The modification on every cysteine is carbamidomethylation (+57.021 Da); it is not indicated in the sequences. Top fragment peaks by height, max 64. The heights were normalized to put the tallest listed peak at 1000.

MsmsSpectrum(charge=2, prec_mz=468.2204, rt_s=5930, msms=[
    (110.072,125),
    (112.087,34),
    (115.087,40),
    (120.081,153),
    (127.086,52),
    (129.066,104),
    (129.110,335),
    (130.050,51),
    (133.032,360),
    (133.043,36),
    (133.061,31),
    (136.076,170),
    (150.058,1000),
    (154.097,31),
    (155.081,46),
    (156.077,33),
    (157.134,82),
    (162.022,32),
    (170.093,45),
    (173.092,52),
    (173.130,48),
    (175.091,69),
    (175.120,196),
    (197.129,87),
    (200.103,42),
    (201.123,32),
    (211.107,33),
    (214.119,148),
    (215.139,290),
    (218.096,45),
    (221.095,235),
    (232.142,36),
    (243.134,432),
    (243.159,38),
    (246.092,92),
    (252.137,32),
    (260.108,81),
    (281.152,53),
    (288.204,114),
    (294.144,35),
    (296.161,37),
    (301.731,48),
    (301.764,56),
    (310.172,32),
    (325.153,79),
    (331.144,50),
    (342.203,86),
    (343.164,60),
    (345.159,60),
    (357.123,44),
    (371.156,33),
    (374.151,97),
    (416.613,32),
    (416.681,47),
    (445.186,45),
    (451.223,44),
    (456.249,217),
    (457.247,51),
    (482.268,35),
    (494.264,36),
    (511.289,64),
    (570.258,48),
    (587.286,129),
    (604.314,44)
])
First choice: LEVNMQAM
Reliability: almost certain
Mods: none
Elemental formula: C38H66N10O13S2
Theoretical neutral mass: 934.4252 Da
Matched intensity: 44%
Bonds covered: 6 of 7
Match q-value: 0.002
Protein: Myosin-10 (MYH10, P35580)
Location: 1565-1572
Species: Homo sapiens
Residues the ladder does not order: L1-E2
Ion assignments: 150.058 y1 | 215.139 a2 | 221.095 y2 | 243.134 b2 | 325.153 int EVN-H2O | 331.144 y3-H2O | 342.203 b3 | 343.164 int EVN | 345.159 int VNM | 374.151 int NMQ | 445.186 int NMQA | 456.249 b4 | 570.258 b5-NH3 | 587.286 b5

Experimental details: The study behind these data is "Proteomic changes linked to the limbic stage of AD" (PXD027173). The sample was obtained from Homo sapiens. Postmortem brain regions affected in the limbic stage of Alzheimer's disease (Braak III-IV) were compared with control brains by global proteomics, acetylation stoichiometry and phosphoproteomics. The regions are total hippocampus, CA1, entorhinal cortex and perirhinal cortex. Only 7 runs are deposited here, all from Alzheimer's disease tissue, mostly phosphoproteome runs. Recorded for this sample: material: brain tissue, entorhinal cortex; clinical group: Alzheimer's disease (Braak stage III-IV); extract: NAS-d3 chemical acetylation, unenriched peptides (global proteome and acetylome). Enzyme: trypsin. The spectra come from Q Exactive HF, and fragmentation was by HCD.